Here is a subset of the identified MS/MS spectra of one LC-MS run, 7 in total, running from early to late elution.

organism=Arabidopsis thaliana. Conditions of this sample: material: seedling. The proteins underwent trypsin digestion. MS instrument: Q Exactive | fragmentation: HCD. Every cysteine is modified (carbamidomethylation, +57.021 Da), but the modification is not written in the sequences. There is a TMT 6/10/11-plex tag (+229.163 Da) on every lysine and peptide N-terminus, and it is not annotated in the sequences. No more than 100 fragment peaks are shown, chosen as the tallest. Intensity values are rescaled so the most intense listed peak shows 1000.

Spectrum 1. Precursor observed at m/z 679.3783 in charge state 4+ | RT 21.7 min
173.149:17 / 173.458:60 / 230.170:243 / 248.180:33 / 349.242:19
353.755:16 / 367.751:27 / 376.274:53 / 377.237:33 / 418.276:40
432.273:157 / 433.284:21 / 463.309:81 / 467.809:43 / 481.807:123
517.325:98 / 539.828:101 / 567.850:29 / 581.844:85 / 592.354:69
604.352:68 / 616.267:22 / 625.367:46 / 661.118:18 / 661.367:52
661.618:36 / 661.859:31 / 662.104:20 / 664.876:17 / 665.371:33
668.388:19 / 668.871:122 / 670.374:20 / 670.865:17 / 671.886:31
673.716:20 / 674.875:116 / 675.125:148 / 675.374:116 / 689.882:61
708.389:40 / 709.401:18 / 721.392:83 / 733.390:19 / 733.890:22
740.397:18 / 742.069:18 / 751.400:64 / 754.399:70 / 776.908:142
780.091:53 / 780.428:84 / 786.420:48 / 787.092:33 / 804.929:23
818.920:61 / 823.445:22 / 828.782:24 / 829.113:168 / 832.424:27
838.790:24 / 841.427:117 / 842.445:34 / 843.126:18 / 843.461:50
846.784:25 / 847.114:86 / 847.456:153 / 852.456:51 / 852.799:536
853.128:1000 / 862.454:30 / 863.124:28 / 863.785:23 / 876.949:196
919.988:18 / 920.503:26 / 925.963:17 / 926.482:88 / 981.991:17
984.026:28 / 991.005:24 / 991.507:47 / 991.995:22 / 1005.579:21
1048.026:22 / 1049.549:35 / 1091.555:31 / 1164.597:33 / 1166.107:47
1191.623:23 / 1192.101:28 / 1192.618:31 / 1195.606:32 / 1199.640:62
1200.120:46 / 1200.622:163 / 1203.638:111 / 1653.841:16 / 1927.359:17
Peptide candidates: {"FKEVAESEEEKEESK": "very high"}
Calculated monoisotopic mass: 2713.4833 Da | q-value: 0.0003 | Observed mass: 2713.484 Da
Assignments: 230.170 intact tag | 349.242 a1 | 367.751 b2^2 | 376.274 y1 | 377.237 b1 | 432.273 b3^2 | 463.309 y2 | 481.807 b4^2 | 517.325 b5^2 | 539.828 y5^2 | 581.844 b6^2 | 592.354 y3 | 604.352 y6^2 | 625.367 b7^2 | 665.371 b11^3 | 668.871 y7^2 | 674.875 precursor-H2O^4 | 675.125 precursor-NH3^4 | 675.374 precursor-NH3^4 iso1 | 689.882 b8^2 | 708.389 b12^3 | 721.392 y4 | 733.390 y8^2 | 733.890 y8^2 iso1 | 751.400 b13^3 | 754.399 b9^2 | 776.908 y9^2 | 780.091 y14^3 | 780.428 y14^3 iso1 | 818.920 b10^2 | 832.424 y10-H2O^2 | 841.427 y10^2 | 876.949 y11^2 | 926.482 y12^2 | 981.991 y13-H2O^2 | 991.005 y13^2 | 991.507 y13^2 iso1

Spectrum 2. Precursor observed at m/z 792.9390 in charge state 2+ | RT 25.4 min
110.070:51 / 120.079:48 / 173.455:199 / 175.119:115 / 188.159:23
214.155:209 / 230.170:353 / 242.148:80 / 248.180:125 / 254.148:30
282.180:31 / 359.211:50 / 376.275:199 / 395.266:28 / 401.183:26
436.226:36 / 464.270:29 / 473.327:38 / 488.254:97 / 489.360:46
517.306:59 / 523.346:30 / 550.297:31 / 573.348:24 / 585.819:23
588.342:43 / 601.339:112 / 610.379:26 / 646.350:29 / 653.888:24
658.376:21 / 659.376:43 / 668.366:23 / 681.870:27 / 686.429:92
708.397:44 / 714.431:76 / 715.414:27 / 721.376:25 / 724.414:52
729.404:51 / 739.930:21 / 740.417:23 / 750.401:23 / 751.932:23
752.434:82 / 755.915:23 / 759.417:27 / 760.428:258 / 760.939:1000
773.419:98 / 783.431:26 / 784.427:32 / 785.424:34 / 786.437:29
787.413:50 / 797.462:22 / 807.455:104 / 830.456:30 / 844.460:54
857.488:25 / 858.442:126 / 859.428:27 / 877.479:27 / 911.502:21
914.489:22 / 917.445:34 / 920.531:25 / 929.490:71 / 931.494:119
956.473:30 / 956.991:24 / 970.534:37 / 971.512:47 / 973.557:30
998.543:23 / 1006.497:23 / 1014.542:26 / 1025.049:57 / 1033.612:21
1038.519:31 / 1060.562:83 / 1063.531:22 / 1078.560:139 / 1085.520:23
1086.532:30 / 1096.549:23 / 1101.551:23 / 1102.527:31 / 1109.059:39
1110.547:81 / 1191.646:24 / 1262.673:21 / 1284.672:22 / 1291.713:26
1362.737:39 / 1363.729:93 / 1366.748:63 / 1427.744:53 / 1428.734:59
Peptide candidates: {"EELIM[+15.9949]NSFK": "high"}
Calculated monoisotopic mass: 1583.8635 Da | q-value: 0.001 | Observed mass: 1583.863 Da
Assignments: 120.079 immonium F | 230.170 intact tag | 359.211 b1 | 376.275 y1 | 436.226 y5^2 | 488.254 b2 | 523.346 y2 | 573.348 a3 | 601.339 b3 | 610.379 y3 | 686.429 a4 | 714.431 b4 | 724.414 y4 | 760.939 precursor-CH4SO^2 | 784.427 precursor-NH3^2 | 797.462 b5-CH4SO | 807.455 y5-CH4SO | 911.502 b6-CH4SO

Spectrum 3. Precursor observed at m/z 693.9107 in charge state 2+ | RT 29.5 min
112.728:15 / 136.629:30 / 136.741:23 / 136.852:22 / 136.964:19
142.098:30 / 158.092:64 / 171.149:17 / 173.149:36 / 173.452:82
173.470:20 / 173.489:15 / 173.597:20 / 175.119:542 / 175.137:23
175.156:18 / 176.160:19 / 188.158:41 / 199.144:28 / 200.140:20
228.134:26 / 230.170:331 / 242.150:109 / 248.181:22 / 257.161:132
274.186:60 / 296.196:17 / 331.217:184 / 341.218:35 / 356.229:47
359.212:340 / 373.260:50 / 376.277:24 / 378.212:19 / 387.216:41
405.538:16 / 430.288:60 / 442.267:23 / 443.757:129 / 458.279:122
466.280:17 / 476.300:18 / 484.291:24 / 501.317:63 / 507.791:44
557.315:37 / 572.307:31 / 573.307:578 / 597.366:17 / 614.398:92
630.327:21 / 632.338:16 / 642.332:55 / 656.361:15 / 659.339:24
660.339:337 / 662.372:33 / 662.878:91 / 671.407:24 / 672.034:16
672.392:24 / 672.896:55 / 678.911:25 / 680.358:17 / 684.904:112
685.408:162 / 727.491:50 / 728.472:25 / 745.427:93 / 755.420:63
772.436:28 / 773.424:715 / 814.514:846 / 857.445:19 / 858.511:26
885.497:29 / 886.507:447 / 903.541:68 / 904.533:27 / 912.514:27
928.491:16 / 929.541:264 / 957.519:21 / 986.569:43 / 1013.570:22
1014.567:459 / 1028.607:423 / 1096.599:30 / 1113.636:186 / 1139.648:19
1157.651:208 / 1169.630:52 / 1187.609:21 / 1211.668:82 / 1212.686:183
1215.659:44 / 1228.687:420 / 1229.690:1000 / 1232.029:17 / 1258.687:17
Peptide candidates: {"EVDSILQVVR": "very high"}
Calculated monoisotopic mass: 1385.8081 Da | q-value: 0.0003 | Observed mass: 1385.807 Da
Assignments: 158.092 y1-NH3 | 171.149 internal-VV-CO | 175.119 y1 | 199.144 internal-VV | 200.140 internal-QV-CO | 228.134 internal-QV | 230.170 intact tag | 242.150 internal-LQ | 257.161 y2-NH3 | 274.186 y2 | 331.217 a1 | 341.218 internal-LQV | 356.229 y3-NH3 | 359.212 b1 | 430.288 a2 | 442.267 internal-SILQ | 458.279 b2 | 484.291 y4-NH3 | 501.317 y4 | 573.307 b3 | 597.366 y5-NH3 | 614.398 y5 | 642.332 b4-H2O | 660.339 b4 | 684.904 precursor-H2O^2 | 685.408 precursor-H2O^2 iso1 | 745.427 a5 | 755.420 b5-H2O | 773.424 b5 | 814.514 y7 | 858.511 a6 | 886.507 b6 | 912.514 y8-NH3 | 929.541 y8 | 986.569 a7 | 1014.567 b7 | 1028.607 y9 | 1096.599 b8-NH3 | 1113.636 b8

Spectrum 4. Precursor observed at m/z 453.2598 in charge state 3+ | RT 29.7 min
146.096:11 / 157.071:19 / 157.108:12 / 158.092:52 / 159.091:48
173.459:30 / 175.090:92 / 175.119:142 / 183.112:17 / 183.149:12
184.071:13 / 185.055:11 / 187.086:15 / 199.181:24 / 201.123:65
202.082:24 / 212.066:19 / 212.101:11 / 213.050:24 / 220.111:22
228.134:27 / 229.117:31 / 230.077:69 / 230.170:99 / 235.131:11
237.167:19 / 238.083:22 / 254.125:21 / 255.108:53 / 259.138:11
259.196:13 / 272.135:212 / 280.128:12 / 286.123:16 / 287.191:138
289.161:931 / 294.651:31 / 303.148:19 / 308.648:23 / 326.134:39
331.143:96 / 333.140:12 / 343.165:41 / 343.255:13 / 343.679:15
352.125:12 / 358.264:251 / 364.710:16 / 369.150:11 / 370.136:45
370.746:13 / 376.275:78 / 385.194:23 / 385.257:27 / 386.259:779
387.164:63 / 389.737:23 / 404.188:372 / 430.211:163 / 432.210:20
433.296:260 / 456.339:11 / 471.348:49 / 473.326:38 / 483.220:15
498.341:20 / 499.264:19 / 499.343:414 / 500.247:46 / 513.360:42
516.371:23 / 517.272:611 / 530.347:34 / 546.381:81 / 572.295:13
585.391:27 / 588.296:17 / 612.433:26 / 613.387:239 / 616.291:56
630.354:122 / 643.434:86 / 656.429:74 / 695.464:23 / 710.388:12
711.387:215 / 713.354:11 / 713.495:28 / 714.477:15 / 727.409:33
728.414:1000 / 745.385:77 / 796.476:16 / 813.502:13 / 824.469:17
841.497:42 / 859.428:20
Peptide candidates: {"GVLNDLLDNR": "very high"}
Calculated monoisotopic mass: 1356.7564 Da | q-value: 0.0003 | Observed mass: 1356.758 Da
Assignments: 157.108 y1-H2O | 158.092 y1-NH3 | 175.119 y1 | 201.123 internal-DL-CO | 202.082 internal-ND-CO | 228.134 internal-LN | 229.117 internal-DL | 230.077 internal-ND | 230.170 intact tag | 259.138 y4^2 | 259.196 a1 | 272.135 y2-NH3 | 287.191 b1 | 289.161 y2 | 358.264 a2 | 386.259 b2 | 387.164 y3-NH3 | 404.188 y3 | 430.211 y7^2 | 471.348 a3 | 499.264 y4-H2O | 499.343 b3 | 500.247 y4-NH3 | 517.272 y4 | 585.391 a4 | 613.387 b4 | 630.354 y5 | 711.387 b5-NH3 | 728.414 b5 | 745.385 y6 | 813.502 a6 | 824.469 b6-NH3 | 841.497 b6 | 859.428 y7

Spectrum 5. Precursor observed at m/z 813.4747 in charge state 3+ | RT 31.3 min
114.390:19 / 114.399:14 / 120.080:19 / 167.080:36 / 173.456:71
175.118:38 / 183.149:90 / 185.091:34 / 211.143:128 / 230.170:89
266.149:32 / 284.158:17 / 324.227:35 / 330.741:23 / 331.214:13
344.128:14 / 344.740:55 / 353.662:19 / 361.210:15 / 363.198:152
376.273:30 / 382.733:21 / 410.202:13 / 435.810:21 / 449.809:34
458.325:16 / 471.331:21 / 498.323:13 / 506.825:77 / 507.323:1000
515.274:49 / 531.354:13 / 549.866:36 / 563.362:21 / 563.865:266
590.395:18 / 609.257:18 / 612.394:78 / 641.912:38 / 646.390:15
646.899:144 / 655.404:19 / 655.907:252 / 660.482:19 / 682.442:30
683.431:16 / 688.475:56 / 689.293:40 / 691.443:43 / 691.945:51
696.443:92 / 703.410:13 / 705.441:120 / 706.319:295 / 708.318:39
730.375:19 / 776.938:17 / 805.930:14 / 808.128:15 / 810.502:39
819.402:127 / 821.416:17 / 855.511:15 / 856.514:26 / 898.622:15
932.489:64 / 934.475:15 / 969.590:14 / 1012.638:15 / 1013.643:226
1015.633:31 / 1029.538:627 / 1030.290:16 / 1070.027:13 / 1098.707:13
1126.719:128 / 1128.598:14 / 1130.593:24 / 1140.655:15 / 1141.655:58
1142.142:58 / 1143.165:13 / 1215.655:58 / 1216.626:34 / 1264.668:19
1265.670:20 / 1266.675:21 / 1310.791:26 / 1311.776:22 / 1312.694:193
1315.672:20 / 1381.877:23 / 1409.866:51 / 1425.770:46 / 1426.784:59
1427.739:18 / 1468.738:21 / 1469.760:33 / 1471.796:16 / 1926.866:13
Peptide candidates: {"TKPLDIPSVPILPMDTSR": "very high"}
Calculated monoisotopic mass: 2437.4020 Da | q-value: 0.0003 | Observed mass: 2437.402 Da
Assignments: 167.080 internal-PS-H2O | 175.118 y1 | 183.149 internal-PL-CO | 185.091 internal-PS | 211.143 internal-PL | 230.170 intact tag | 266.149 internal-PSV-H2O | 284.158 internal-PSV | 324.227 internal-PIL | 331.214 b1 | 344.128 internal-PMD | 344.740 b2^2 | 353.662 y6^2 | 363.198 y3 | 410.202 y7^2 | 449.809 b4^2 | 498.323 b5-H2O^2 | 507.323 b5^2 | 515.274 y9^2 | 563.865 b6^2 | 609.257 y5 | 612.394 b7^2 | 646.899 b8-H2O^2 | 655.907 b8^2 | 660.482 a2 | 683.431 internal-KPLD | 688.475 b2 | 689.293 y6-NH3 | 696.443 b9-H2O^2 | 705.441 b9^2 | 706.319 y6 | 810.502 b11^2 | 819.402 y7 | 898.622 b4 | 932.489 y8 | 1013.643 b5 | 1029.538 y9 | 1126.719 b6 | 1128.598 y10 | 1215.655 y11 | 1310.791 b8 | 1312.694 y12 | 1381.877 a9 | 1409.866 b9 | 1425.770 y13 | 1426.784 y13 iso1

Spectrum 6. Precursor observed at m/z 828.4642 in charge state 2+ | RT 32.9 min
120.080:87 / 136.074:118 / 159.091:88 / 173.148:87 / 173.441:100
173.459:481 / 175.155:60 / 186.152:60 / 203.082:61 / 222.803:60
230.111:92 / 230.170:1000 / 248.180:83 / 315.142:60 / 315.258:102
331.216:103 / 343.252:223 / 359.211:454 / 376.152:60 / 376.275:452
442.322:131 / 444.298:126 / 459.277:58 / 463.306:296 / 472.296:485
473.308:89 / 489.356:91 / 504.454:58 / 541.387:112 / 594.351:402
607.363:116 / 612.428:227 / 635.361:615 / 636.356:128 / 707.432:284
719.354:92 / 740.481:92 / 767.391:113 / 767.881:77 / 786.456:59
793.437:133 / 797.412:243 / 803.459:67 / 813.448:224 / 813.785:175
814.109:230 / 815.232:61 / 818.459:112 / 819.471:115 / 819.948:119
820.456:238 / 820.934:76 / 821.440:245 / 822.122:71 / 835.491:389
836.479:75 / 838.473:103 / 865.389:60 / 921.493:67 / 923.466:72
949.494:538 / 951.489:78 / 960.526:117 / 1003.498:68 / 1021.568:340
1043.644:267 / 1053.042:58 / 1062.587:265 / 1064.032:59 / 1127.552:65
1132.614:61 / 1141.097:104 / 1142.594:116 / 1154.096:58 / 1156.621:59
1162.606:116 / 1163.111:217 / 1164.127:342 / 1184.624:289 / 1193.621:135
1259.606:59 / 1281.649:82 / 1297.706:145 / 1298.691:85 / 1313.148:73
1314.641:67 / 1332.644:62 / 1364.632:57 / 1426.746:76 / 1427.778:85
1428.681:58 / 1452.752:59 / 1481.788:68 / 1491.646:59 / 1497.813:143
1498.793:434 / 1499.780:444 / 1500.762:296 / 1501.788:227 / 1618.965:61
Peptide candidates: {"ELYWQIMSK": "very high"}
Calculated monoisotopic mass: 1654.9158 Da | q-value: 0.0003 | Observed mass: 1654.914 Da
Assignments: 136.074 immonium Y | 159.091 immonium W | 230.170 intact tag | 331.216 a1 | 359.211 b1 | 376.275 y1 | 444.298 a2 | 463.306 y2 | 472.296 b2 | 594.351 y3 | 607.363 a3 | 635.361 b3 | 707.432 y4 | 818.459 y5-NH3 | 819.948 precursor-NH3^2 | 821.440 b4 | 835.491 y5 | 949.494 b5 | 1021.568 y6 | 1062.587 b6 | 1184.624 y7 | 1193.621 b7 | 1297.706 y8

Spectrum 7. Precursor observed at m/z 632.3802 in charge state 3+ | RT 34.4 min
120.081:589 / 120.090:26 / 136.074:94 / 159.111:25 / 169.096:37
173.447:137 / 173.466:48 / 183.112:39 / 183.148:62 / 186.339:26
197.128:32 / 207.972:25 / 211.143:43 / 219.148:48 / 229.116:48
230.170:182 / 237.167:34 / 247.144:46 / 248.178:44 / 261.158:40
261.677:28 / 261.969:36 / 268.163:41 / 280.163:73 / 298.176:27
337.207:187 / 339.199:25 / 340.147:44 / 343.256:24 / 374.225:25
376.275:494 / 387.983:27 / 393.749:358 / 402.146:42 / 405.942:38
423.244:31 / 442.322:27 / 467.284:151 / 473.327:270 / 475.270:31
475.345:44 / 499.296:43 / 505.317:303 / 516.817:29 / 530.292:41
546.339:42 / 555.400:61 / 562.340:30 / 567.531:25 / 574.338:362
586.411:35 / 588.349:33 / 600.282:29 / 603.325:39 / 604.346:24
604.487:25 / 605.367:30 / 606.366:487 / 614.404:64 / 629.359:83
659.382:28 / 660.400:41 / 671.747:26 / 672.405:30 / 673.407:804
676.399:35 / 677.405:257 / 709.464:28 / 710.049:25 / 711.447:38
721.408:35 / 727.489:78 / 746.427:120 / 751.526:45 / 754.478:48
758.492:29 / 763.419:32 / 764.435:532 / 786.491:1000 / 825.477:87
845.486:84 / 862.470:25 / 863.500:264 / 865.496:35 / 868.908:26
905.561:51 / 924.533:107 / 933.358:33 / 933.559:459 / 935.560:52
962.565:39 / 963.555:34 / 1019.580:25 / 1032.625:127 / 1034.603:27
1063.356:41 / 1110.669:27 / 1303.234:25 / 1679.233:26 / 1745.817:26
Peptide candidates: {"GSTVVLFVVSATEK": "very high"}
Calculated monoisotopic mass: 1894.1181 Da | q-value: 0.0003 | Observed mass: 1894.119 Da
Assignments: 120.081 immonium F | 219.148 internal-FV-CO | 230.170 intact tag | 247.144 internal-FV | 261.158 internal-LF | 374.225 b2 | 376.275 y1 | 423.244 y6-H2O^2 | 475.270 b3 | 505.317 y2 | 574.338 b4 | 588.349 y3-H2O | 606.366 y3 | 659.382 y4-H2O | 673.407 b5 | 677.405 y4 | 746.427 y5-H2O | 758.492 a6 | 764.435 y5 | 786.491 b6 | 845.486 y6-H2O | 863.500 y6 | 905.561 a7 | 933.559 b7 | 962.565 y7 | 1032.625 b8